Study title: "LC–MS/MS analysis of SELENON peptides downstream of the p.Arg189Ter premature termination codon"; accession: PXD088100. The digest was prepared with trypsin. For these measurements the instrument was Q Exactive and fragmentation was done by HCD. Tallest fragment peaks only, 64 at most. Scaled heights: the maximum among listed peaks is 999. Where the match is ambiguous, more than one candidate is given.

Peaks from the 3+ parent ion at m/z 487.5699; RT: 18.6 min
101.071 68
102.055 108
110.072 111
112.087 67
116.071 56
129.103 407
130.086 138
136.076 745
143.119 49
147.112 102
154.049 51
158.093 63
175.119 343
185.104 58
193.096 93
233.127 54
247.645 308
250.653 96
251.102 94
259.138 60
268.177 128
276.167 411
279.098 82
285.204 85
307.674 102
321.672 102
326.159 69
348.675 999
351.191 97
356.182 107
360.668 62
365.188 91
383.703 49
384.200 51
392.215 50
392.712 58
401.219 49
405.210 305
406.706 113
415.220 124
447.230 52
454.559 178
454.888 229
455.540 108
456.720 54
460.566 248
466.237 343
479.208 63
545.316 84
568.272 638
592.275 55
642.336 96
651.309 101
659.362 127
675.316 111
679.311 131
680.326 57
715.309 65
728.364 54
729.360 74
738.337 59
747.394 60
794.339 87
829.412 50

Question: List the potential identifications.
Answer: KRPYNSM[Oxidation]YETR
Confidence: 0.99

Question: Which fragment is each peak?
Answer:
102.055,immonium E
112.087,immonium R-NH3
136.076,immonium Y
158.093,y1-NH3
175.119,y1
259.138,y2-NH3
268.177,b2-NH3
276.167,y2
285.204,b2
321.672,b5-NH3^2+
365.188,b6-NH3^2+
405.210,y3
466.237,precursor-CH4SO^3+
545.316,b4
568.272,y4
642.336,b5-NH3
651.309,y5-CH4SO
659.362,b5
715.309,y5
729.360,b6-NH3
738.337,y6-CH4SO